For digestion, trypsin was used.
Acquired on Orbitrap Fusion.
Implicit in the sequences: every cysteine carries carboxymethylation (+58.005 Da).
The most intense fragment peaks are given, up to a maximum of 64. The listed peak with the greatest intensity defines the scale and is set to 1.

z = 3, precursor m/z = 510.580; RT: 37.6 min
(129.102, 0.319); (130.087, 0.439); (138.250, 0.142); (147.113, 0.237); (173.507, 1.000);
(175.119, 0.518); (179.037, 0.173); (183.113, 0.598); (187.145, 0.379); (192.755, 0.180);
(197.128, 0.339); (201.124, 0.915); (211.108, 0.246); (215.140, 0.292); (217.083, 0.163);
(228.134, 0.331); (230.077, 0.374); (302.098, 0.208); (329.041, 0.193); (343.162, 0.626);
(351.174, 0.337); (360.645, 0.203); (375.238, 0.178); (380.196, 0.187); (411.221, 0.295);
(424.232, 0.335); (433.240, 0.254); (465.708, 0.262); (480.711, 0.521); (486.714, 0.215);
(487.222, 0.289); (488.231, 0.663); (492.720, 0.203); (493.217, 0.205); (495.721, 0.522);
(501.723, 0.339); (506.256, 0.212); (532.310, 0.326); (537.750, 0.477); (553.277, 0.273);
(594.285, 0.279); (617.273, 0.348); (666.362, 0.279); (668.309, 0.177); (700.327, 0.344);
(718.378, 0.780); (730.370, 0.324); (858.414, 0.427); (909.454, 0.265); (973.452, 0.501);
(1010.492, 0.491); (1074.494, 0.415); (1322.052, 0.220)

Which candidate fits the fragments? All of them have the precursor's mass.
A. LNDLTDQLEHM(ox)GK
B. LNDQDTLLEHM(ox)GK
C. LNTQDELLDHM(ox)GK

The answer is A.

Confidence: 0.99
Labelled peaks: 129.10 (y1-H2O), 130.09 (y1-NH3), 147.11 (y1), 211.11 (b2-NH3), 228.13 (b2), 343.16 (b3), 351.17 (y3), 380.20 (int. LEH), 424.23 (y4-CH4SO), 487.22 (y8++), 488.23 (y4), 537.75 (y9++), 553.28 (y5-CH4SO), 594.29 (y10++), 617.27 (y5), 666.36 (y6-CH4SO), 858.41 (y7), 973.45 (y8), 1010.49 (y9-CH4SO), 1074.49 (y9)